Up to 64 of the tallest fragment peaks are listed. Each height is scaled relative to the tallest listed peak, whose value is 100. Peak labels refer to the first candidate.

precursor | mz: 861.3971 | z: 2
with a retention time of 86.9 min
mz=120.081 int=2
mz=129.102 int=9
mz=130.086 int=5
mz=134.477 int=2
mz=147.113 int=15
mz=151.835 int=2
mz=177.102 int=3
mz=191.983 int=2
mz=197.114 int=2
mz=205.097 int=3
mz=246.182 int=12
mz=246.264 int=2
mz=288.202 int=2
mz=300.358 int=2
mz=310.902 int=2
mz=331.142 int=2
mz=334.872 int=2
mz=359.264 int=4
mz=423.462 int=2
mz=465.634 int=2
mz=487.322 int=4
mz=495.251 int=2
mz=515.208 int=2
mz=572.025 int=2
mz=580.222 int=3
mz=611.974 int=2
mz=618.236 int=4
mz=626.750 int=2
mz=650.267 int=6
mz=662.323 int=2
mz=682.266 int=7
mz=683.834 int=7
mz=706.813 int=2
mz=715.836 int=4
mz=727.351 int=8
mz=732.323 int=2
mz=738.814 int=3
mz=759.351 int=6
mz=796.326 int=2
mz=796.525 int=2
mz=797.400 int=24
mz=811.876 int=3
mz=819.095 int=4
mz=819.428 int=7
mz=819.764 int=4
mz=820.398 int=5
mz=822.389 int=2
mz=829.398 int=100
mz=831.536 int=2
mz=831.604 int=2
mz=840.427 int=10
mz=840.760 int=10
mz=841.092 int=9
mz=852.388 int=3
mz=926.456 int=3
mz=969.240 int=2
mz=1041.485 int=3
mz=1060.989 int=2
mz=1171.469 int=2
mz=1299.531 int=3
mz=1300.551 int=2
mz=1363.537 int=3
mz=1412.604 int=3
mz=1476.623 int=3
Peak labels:
120.081: immonium F
129.102: y1-H2O
130.086: y1-NH3
147.113: y1
177.102: a2
205.097: b2
246.182: y2
331.142: b4-H2O
359.264: y3
487.322: y4
618.236: b11^2
682.266: b12^2
683.834: y12-CH4SO^2
715.836: y12^2
727.351: y13-CH4SO^2
738.814: b13^2
759.351: y13^2
796.326: b8
829.398: precursor-CH4SO^2
852.388: precursor-H2O^2
926.456: y7
1041.485: y8
1171.469: b11-CH4SO
1299.531: b12-CH4SO
1363.537: b12
1412.604: b13-CH4SO
1476.623: b13
Peptide call: GFSGGM[Oxidation]KDM[Oxidation]YEQIVK (confidence 0.99)
Chemical formula: C74H116N18O25S2; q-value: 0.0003; Species: Drosophila melanogaster; Neutral mass: 1720.780 Da; Residues whose order the peaks leave open: G1-F2, G4-K7, M9-E11

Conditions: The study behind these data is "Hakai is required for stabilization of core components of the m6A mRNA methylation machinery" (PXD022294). The analysed material came from Drosophila melanogaster. Experimental condition: strain: S2R+; material: cells; genotype: control knockdown (lacZ dsRNA). Protein digestion was performed with trypsin. Fragmentation: HCD; instrument: Q Exactive Plus.